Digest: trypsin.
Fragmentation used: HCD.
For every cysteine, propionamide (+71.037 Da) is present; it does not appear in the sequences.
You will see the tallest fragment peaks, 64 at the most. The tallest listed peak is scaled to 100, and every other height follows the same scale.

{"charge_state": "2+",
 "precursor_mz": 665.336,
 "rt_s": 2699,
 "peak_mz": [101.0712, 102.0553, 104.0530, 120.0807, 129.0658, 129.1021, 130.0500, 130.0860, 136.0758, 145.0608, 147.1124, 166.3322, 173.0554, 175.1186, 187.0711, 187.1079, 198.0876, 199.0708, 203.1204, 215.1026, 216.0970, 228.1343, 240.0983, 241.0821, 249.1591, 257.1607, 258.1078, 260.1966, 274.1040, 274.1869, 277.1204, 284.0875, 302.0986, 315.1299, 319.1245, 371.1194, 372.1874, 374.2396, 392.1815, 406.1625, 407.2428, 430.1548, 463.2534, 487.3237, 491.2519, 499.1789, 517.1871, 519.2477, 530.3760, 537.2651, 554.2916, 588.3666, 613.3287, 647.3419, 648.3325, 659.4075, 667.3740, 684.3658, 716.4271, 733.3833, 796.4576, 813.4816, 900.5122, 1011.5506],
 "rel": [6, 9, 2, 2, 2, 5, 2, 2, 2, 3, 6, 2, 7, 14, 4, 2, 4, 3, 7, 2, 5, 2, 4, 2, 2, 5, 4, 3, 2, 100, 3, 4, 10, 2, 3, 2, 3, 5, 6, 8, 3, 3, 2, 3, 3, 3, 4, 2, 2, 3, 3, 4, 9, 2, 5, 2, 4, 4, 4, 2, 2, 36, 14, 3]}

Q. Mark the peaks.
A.
mz,ion
147.1124,y1
260.1966,y2
374.2396,y3
487.3237,y4
588.3666,y5
659.4075,y6
716.4271,y7
813.4816,y8
407.2428,y8++
900.5122,y9
173.0554,b2
302.0986,b3
430.1548,b4
517.1871,b5
129.1021,y1-H2O
130.0860,y1-NH3
796.4576,y8-NH3
1011.5506,y10-NH3
284.0875,b3-H2O
499.1789,b5-H2O
145.0608,a2
274.1040,a3
315.1299,GEQ internal
554.2916,PGATLN internal
101.0712,imm(Q)
102.0553,imm(E)

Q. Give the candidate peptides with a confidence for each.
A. DGEQSPGATLNIK
Conf.: very strong

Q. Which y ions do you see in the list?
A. y1, y2, y3, y4, y5, y6, y7, y8 and y9.

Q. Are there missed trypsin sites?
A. There are none.

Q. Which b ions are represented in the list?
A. b2, b3, b4 and b5.

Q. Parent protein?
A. 2-isopropylmalate synthase (PANT1444_LOCUS5133, A0A7S0E825, Phaeocystis antarctica), residues 57 to 69.